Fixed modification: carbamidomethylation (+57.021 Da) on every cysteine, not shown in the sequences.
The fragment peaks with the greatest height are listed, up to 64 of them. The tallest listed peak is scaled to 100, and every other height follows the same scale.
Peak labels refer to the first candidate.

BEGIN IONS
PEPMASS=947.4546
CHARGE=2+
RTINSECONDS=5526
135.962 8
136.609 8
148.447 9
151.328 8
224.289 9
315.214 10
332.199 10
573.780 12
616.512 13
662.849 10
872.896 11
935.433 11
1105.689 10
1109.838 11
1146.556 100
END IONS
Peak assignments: y9 1146.556, y9²⁺ 573.780, b3 +IAF 332.199
Possible peptides:
1. IAFETGEPQSTYFTFR, probability 60%
2. something else, probability 40%
Measured neutral mass: 1892.895 Da

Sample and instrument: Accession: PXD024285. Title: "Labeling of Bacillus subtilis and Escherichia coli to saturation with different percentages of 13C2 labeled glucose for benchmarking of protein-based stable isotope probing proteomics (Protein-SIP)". Species in the dataset: Escherichia coli and Bacillus subtilis subsp. subtilis 6051-HGW. Recorded for this sample: strain: ATCC 6051; material: cells; medium: Bacillus minimal medium with glucose; treatment: glucose-2-13C labeling; dose: 0% 13C2 glucose (natural abundance). Proteolysis: trypsin. Spectra were acquired by HCD fragmentation; the instrument was Q Exactive Plus.